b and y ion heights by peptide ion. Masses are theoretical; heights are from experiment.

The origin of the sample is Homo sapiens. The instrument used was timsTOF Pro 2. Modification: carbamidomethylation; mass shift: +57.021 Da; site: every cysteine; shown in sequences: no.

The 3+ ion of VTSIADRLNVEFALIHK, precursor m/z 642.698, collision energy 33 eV
284.172=40 "y2" / 397.256=73 "y3" / 472.277=74 "b5" / 510.340=73 "y4" / 581.377=66 "y5" / 599.825=67 "b11²⁺" / 670.396=34 "y11²⁺" / 728.445=69 "y6" /
743.405=61 "b7" / 763.428=89 "y13²⁺" / 857.488=39 "y7" / 863.486=100 "y15²⁺" / 956.556=14 "y8" / 1183.683=19 "y10" / 1525.849=50 "y13"

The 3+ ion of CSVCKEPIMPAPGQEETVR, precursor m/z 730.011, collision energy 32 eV
347.138=17 "b3" / 431.183=36 "b7²⁺" / 458.230=100 "y8²⁺" / 487.725=19 "b8²⁺" / 493.749=19 "y9²⁺" / 504.278=15 "y4" / 542.275=65 "y10²⁺" / 553.246=28 "b9²⁺" /
607.795=30 "y11²⁺" / 633.320=7 "y5" / 635.264=25 "b5" / 637.291=27 "b11²⁺" / 764.307=21 "b6" / 841.433=21 "y15²⁺" / 861.359=7 "b7" / 915.453=38 "y8" /
974.443=37 "b8" / 986.490=20 "y9" / 1083.543=38 "y10" / 1105.484=27 "b9"

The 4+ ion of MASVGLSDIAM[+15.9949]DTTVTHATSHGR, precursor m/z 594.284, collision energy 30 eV
290.117=45 "b3" / 369.199=43 "y3" / 383.191=96 "y7²⁺" / 433.715=40 "y8²⁺" / 456.231=93 "y4" / 483.249=94 "y9²⁺" / 533.773=100 "y10²⁺" / 557.279=52 "y5" /
559.291=24 "b6" / 584.297=21 "y11²⁺" / 628.316=94 "y6" / 641.810=65 "y12²⁺" / 646.323=32 "b7" / 715.328=53 "y13²⁺" / 750.847=24 "y14²⁺" / 765.375=62 "y7" /
866.423=13 "y8" / 909.424=31 "b18²⁺" / 965.491=94 "y9" / 993.471=28 "y19²⁺" / 1066.539=39 "y10"